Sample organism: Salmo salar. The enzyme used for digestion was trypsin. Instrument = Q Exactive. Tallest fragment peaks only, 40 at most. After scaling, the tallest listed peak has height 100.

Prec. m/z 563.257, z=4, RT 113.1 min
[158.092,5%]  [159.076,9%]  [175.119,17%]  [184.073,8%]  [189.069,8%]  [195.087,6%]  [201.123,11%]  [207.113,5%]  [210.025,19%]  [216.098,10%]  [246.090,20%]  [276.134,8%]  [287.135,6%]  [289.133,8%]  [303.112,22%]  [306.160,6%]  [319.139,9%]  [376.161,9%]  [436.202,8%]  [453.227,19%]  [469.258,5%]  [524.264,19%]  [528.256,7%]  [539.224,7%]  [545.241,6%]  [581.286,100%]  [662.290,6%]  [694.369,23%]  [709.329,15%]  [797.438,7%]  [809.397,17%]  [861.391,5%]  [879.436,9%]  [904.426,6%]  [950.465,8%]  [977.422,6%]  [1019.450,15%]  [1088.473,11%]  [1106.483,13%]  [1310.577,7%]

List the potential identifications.
TGGAADRFGADSFGMDLGAFMR (confident, 99%)

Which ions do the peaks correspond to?
ion	m/z
y(5)	581.286
y(6)	694.369
y(4)	524.264
y(3)	453.227
y(1)	175.119
y(7)	809.397
b(11)	1019.450
b(12)	1106.483
b(12)-H2O	1088.473
b(3)	216.098
b(2)	159.076
internal FGA	276.134
y(2)-NH3	289.133
y(3)-NH3	436.202
internal GM	189.069
b(14)	1310.577
b(10)	904.426
y(2)	306.160
b(4)	287.135
y(1)-NH3	158.092

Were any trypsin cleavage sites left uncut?
The number of missed sites is 1: after R7.

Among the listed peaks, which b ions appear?
b2, b3, b4, b10, b11, b12 and b14.

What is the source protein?
Fibrinogen alpha chain (LOC106578169, A0A1S3N9Y0), residues 446 to 467.

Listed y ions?
y1, y2, y3, y4, y5, y6 and y7.